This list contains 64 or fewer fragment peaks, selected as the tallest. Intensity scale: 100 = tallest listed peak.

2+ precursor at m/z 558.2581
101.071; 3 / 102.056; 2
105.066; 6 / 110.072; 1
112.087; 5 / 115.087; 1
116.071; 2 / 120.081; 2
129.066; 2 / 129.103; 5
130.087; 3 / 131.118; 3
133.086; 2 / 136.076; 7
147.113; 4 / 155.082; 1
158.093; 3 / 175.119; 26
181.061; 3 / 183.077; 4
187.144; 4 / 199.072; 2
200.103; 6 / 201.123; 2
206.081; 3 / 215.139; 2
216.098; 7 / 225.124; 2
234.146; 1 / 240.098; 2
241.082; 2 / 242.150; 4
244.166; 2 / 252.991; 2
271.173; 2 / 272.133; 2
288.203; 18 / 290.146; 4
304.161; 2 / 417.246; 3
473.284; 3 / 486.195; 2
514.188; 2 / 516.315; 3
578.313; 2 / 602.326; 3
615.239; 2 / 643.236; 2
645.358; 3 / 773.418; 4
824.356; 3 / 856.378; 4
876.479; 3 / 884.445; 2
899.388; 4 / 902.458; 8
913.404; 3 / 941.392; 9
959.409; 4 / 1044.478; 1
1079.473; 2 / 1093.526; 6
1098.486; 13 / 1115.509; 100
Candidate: AQYEEIANR with a sodium ion in place of a proton (+21.982 Da); the site is not settled - fairly confident, 90%
Species: Homo sapiens
Neutral mass: 1114.502 Da
Peak identities:
- y1+, 175.119
- y4+, 473.284
- y5+, 602.326
- y8+, 1044.478
- b2+, 200.103
- b4+, 514.188
- b5+, 643.236
- b8+, 941.392
- y1-NH3+, 158.093
- y2-NH3+, 272.133
- y7-NH3+, 899.388
- b2-NH3+, 183.077
- a4+, 486.195
- a5+, 615.239
- a8+, 913.404
- parent+, 1115.509
- Q immonium, 101.071
- E immonium, 102.056
- R-NH3 immonium, 112.087
- Y immonium, 136.076

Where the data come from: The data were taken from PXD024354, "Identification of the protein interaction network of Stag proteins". In terms of species, the sample is from Homo sapiens. The proteins had been digested by trypsin. Spectra were acquired on Q Exactive. Processing: isotope clusters collapsed and converted to charge 1; other peaks left as measured.